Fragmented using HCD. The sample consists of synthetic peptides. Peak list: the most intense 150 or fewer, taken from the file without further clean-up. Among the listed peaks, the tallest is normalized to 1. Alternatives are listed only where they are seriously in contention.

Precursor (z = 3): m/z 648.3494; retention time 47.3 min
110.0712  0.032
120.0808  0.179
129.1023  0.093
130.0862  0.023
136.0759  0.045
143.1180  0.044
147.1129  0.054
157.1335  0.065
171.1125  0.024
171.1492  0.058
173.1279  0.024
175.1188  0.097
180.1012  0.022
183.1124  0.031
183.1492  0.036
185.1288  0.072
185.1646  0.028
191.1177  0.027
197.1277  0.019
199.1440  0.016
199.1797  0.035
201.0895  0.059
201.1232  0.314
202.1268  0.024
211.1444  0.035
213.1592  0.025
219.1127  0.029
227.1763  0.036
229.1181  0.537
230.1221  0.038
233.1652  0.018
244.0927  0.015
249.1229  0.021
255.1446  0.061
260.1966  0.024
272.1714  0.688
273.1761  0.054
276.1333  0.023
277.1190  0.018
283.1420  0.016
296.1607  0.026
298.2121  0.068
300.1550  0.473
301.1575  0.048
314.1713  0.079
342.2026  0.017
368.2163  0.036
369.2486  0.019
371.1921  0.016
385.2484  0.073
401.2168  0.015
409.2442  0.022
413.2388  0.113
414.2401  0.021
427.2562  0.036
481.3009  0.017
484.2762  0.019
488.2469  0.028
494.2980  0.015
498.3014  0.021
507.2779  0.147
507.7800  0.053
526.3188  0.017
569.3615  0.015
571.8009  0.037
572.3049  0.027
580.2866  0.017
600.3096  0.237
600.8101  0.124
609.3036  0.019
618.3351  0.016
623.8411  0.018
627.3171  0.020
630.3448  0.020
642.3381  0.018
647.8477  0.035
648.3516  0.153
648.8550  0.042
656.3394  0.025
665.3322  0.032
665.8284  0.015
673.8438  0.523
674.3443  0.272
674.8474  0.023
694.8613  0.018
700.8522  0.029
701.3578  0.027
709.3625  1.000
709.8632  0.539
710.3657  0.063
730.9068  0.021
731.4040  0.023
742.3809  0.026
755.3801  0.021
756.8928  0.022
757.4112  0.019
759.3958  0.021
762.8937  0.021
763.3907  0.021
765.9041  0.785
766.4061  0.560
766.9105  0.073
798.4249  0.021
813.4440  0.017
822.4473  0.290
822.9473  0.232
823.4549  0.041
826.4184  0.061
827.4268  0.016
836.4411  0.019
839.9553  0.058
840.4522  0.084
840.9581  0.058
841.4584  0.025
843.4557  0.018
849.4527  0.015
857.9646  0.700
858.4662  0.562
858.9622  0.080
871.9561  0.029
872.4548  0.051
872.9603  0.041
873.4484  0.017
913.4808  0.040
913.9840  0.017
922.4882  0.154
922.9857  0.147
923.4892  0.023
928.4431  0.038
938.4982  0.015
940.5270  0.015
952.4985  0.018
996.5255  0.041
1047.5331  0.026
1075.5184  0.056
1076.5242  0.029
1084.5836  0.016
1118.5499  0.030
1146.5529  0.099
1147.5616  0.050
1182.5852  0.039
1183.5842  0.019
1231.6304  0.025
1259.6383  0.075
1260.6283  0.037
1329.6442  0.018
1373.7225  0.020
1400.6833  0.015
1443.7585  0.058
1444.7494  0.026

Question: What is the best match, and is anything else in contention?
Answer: VEALLAFGEGLAQRSEPR [0.99]

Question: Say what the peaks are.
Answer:
120.0808	Imm-F
143.1180	internal GL-CO
157.1335	internal AL-CO
171.1125	internal GL
175.1188	y1
185.1288	internal AL
191.1177	internal AF-CO
199.1797	internal LL-CO
201.1232	a2
202.1268	a2 isotope
219.1127	internal AF
227.1763	internal LL
229.1181	b2
230.1221	b2 isotope
244.0927	internal GEG
255.1446	y2-NH3
272.1714	y2
273.1761	y2 isotope
276.1333	internal AFG
296.1607	internal EAL-H2O
298.2121	internal ALL
300.1550	b3
301.1575	b3 isotope
314.1713	internal EAL
369.2486	internal ALLA
371.1921	internal EGLA
401.2168	y3
413.2388	b4
414.2401	b4 isotope
427.2562	internal EALL
488.2469	y4
507.2779	y9++
507.7800	y9++ isotope
526.3188	b5
571.8009	y10++
572.3049	y10++ isotope
600.3096	y11++
600.8101	y11++ isotope
627.3171	y5-NH3
648.3516	precursor+++
665.3322	y12-NH3++
665.8284	y12-NH3++ isotope
673.8438	y12++
674.3443	y12++ isotope
674.8474	y12++ 2nd isotope
700.8522	y13-NH3++
701.3578	y13-NH3++ isotope
709.3625	y13++
709.8632	y13++ isotope
710.3657	y13++ 2nd isotope
755.3801	y6-NH3
756.8928	y14-H2O++
765.9041	y14++
766.4061	y14++ isotope
766.9105	y14++ 2nd isotope
813.4440	y15-H2O++
822.4473	y15++
822.9473	y15++ isotope
823.4549	y15++ 2nd isotope
826.4184	y7-NH3
827.4268	y7-NH3 isotope
836.4411	b16++
849.4527	y16-NH3++
857.9646	y16++
858.4662	y16++ isotope
858.9622	y16++ 2nd isotope
913.4808	y17-H2O++
913.9840	y17-H2O++ isotope
922.4882	y17++
922.9857	y17++ isotope
923.4892	y17++ 2nd isotope
996.5255	y9-NH3
1182.5852	y11-NH3
1183.5842	y11-NH3 isotope
1329.6442	y12-NH3
1400.6833	y13-NH3

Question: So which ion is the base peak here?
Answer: At m/z 709.3625 the ion is y13++, which denotes the last 13 residues (AFGEGLAQRSEPR), charge 2+.

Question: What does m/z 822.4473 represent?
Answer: m/z 822.4473 is assigned as y15++, that is, the last 15 residues (LLAFGEGLAQRSEPR), charge 2+.